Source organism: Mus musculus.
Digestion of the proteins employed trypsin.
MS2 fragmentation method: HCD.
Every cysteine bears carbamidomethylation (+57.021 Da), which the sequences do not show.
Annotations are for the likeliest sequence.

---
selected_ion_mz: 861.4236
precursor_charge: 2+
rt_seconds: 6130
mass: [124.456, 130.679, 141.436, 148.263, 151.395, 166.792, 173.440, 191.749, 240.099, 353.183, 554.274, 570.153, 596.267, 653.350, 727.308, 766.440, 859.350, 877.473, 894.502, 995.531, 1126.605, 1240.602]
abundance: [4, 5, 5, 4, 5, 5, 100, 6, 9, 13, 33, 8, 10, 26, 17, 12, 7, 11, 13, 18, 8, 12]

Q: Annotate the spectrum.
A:
- 554.27: y_5
- 653.35: y_6 +V
- 766.44: y_7 +L
- 894.50: y_8 +Q
- 995.53: y_9 +T
- 1240.60: y_11 +NM
- 240.10: b_2 +[-17.0265]-QQ
- 353.18: b_3 +I
- 596.27: b_5 +EN
- 727.31: b_6 +M
- 877.47: y_8-NH3

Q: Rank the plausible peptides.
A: [-17.0265]-QQIENMTQLVGQHGR
Estimated confidence: 99%